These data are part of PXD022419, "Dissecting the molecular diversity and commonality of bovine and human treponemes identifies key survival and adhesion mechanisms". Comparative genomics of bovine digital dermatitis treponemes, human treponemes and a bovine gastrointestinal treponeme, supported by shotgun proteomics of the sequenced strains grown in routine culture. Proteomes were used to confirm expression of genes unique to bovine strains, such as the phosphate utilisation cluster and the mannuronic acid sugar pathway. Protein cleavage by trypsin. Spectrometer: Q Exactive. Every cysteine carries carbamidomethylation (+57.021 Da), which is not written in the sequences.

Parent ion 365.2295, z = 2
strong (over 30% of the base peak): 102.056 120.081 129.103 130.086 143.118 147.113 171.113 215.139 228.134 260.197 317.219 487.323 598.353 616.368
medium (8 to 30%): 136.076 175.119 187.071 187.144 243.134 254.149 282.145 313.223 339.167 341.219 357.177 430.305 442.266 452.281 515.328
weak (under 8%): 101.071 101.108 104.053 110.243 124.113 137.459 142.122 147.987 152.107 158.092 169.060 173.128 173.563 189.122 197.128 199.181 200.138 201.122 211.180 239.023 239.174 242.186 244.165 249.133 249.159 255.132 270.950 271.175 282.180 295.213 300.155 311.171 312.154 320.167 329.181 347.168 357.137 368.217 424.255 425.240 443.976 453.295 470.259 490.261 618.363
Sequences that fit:
  LEGLGLK (confidence 0.99)
Chemical formula: C33H60N8O10; Calculated monoisotopic mass: 728.4432 Da; Mass error: +1.7 ppm; Share of listed intensity explained: 76%; Bonds covered: 6 of 6; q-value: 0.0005; Measured neutral mass: 728.444 Da
Interpreted peaks: 101.108 imm K; 102.056 imm E; 129.103 y1-H2O; 130.086 y1-NH3; 143.118 int. GL-CO; 147.113 y1; 169.060 int. EG-H2O; 171.113 int. GL; 187.071 int. EG; 215.139 a2; 228.134 int. GLG; 242.186 y2-H2O; 243.134 b2; 244.165 y5++; 260.197 y2; 282.145 b3-H2O; 300.155 b3; 317.219 y3; 341.219 int. GLGL; 357.177 int. EGLG; 430.305 y4; 442.266 a5; 470.259 b5; 487.323 y5; 598.353 y6-H2O; 616.368 y6